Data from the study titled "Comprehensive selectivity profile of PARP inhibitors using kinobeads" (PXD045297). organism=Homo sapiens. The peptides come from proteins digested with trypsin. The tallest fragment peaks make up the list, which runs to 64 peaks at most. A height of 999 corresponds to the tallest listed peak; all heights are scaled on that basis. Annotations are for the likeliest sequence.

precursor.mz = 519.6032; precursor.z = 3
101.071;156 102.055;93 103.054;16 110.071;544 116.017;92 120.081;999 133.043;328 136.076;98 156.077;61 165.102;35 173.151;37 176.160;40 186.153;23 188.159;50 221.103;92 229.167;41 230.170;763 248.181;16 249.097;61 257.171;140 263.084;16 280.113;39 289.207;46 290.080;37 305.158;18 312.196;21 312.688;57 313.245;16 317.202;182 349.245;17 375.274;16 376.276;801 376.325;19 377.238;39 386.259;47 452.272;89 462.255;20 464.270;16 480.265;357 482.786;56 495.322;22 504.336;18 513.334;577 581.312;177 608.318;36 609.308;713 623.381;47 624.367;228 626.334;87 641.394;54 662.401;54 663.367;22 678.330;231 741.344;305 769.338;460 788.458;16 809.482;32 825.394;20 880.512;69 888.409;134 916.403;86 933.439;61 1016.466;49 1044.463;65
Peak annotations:
y1	376.276
y2	513.334
y2^2	257.171
y3	641.394
y4	788.458
b1	317.202
b2	480.265
b3	609.308
b4	769.338
b5	916.403
b6	1044.463
y2-18	495.322
y3-18	623.381
y3-17	624.367
y3-17^2	312.688
b2-18	462.255
a1	289.207
a2	452.272
a3	581.312
a4	741.344
a5	888.409
a6	1016.466
EC(cam) internal	290.080
imm. Q	101.071
imm. E	102.055
imm. H	110.071
imm. F	120.081
imm. C(cam)	133.043
imm. Y	136.076
intact tag	230.170
Candidates: {"(tmt)-SYEC(cam)FQHK(tmt)": 0.99}
Formula: C64[13C]8H107N15[15N]2O19S
Theoretical neutral mass: 1555.7859 Da
Mass error: +1.2 ppm
Bonds covered: 7 of 7
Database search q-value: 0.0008
From protein: Homeodomain-interacting protein kinase 1 (HIPK1, Q86Z02)
Organism: Homo sapiens
Observed mass: 1555.788 Da